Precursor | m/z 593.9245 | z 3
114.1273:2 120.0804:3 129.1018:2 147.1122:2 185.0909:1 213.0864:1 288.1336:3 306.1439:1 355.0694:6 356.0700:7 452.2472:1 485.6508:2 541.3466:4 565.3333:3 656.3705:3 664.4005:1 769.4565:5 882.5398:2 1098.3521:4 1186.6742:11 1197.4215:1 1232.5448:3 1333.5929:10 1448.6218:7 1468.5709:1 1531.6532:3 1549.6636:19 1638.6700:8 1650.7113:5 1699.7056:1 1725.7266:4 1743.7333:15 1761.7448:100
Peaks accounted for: y1 = 147.1122, y4 = 452.2472, y5 = 565.3333, y6 = 664.4005, y11 = 1232.5448, y12 = 1333.5929, y13 = 1448.6218, y14 = 1549.6636, y15 = 1650.7113, y1-H2O = 129.1018, y14-H2O = 1531.6532, b2-H2O = 213.0864, b10-H2O = 1098.3521, b11-H2O = 1197.4215, b14-H2O = 1468.5709, internal ASF-H2O = 288.1336, internal ASF = 306.1439, immonium F = 120.0804
Possible sequences:
  ETTDTDTADQVIASFK + a calcium ion in place of two protons (+37.947 Da) (site open): 0.90
From protein: Alpha-actinin-4 (Actn4, P57780)
Species: Mus musculus
Neutral mass: 1778.752 Da

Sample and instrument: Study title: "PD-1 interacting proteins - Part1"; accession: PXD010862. Sampled organism(s): Mus musculus. Conditions of this sample: material: CD4+ effector T cells; extract: Strep-Tactin affinity purification of PD-1 complexes. For digestion, trypsin was used. The mass spectrometer was Orbitrap Fusion Lumos. Peaks come from MaxQuant's processed lists, in which most multiply charged fragments are given as 1+.